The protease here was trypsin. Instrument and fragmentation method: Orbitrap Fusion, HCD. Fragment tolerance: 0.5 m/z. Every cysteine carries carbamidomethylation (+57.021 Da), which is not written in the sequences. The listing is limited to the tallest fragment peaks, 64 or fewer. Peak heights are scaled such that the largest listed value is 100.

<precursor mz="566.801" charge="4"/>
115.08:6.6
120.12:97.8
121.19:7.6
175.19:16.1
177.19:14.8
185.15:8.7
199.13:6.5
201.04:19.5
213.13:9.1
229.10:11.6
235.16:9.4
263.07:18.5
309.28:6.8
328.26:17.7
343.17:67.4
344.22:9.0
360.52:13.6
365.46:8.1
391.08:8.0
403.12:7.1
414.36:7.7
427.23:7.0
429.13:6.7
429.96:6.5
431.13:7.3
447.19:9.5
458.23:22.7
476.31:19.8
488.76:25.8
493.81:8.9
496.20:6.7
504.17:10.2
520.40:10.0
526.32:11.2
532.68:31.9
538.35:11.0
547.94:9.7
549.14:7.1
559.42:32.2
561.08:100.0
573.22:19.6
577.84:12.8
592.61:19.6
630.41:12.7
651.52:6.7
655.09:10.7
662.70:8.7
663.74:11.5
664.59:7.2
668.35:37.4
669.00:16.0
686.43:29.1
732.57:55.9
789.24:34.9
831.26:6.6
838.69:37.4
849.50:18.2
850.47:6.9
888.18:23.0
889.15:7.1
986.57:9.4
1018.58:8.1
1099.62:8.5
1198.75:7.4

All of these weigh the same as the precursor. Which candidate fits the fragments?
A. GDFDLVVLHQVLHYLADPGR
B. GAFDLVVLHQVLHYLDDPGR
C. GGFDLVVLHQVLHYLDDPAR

Option C. In terms of matched b and y ions, the counts are 4 for A, 8 for B and 22 for C.

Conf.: confident, 99%
Explained peaks: y1 (175.19); y3 (343.17); y4 (458.23); y5 (573.22); y6 (686.43); y7 (849.50); y8 (986.57); y8^2 (493.81); y9 (1099.62); y10 (1198.75); y11^2 (663.74); y12^2 (732.57); y12^3 (488.76); y13^2 (789.24); y14^2 (838.69); y14^3 (559.42); y15^2 (888.18); y15^3 (592.61); y16^3 (630.41); b2 (115.08); y2-NH3 (229.10); y11-H2O^2 (655.09); y17^3 or y6-H2O (668.35); F immonium (120.12); y7 iso1 (850.47)